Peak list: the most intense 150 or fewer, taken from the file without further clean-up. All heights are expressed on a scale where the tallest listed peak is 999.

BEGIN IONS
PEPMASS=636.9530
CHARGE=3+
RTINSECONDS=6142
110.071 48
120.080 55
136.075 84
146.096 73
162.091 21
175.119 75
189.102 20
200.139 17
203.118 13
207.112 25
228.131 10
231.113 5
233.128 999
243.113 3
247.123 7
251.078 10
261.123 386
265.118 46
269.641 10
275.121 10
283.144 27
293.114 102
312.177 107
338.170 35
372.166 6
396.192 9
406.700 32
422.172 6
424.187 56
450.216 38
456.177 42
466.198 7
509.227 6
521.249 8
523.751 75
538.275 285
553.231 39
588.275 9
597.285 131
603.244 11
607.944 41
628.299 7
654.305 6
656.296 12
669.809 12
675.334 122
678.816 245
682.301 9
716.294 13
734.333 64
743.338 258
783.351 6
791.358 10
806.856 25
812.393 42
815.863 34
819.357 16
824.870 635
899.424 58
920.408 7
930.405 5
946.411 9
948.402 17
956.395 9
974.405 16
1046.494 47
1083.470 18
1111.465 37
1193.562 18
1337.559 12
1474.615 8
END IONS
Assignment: [+26.0157]-SFYEYFFSHHPEHR
Confidence: likely
Measured neutral mass: 1907.837 Da
Interpreted peaks:
175.119,y1
312.177,y2
538.275,y4
269.641,y4++
675.334,y5
338.170,y5++
812.393,y6
406.700,y6++
899.424,y7
450.216,y7++
1046.494,y8
523.751,y8++
1193.562,y9
597.285,y9++
678.816,y10++
743.338,y11++
824.870,y12++
261.123,b2
424.187,b3
553.231,b4
716.294,b5
521.249,y4-NH3
588.275,y9-H2O++
669.809,y10-H2O++
734.333,y11-H2O++
815.863,y12-H2O++
243.113,b2-H2O
233.128,a2
396.192,a3
265.118,internal YE-CO
293.114,internal YE
372.166,internal FSH
456.177,internal YEY
509.227,internal FSHH
603.244,internal FYEY
110.071,imm. H
120.080,imm. F
136.075,imm. Y

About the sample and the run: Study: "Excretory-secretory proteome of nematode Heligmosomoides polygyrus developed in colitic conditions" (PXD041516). Biological source: Heligmosomoides polygyrus bakeri. Proteins were cut into peptides with trypsin. The instrument was LTQ Orbitrap Elite.